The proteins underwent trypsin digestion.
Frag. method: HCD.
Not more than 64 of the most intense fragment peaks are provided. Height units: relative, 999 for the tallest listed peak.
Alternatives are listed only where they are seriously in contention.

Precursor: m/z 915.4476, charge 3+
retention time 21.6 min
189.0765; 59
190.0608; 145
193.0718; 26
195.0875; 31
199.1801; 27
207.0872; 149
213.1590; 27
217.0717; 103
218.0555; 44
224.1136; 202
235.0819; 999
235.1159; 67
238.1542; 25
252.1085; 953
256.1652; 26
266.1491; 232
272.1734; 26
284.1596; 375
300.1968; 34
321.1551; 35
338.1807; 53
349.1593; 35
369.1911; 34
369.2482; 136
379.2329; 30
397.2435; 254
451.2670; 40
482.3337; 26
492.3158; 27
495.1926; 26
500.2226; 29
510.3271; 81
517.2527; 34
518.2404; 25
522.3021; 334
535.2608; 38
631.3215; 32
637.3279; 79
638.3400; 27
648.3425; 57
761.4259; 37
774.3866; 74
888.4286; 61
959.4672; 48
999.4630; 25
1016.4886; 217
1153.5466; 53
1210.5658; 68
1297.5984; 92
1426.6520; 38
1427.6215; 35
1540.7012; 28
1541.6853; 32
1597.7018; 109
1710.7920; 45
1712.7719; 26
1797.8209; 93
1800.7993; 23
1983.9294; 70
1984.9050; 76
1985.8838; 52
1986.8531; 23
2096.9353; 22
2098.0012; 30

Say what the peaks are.
y2+ (338.1807) | y3+ (451.2670) | y4+ (522.3021) | y5+ (637.3279) | y6+ (774.3866) | y7+ (888.4286) | y8+ (959.4672) | y9+ (1016.4886) | y10+ (1153.5466) | y11+ (1210.5658) | y12+ (1297.5984) | y13+ (1426.6520) | y15+ (1597.7018) | y16+ (1710.7920) | y17+ (1797.8209) | b2+ (252.1085) | b3+ (349.1593) | b5+ (535.2608) | b6+ (648.3425) | b7+ (761.4259) | y2-NH3+ (321.1551) | y9-NH3+ (999.4630) | b2-NH3+ (235.0819) | b5-H2O+ (517.2527) | b6-NH3+ (631.3215) | a2+ (224.1136) | int(GH) (195.0875) | int(VI) (213.1590) | int(HP) (235.1159) | int(PSV-H2O) (266.1491) | int(PSV) (284.1596) | int(PSVI) (397.2435) | int(PSVII) (510.3271)

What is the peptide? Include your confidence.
{"NHPSVIIWSLGNESGHGANHDALYR": "near certain, 99%"}

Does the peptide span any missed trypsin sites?
There are none.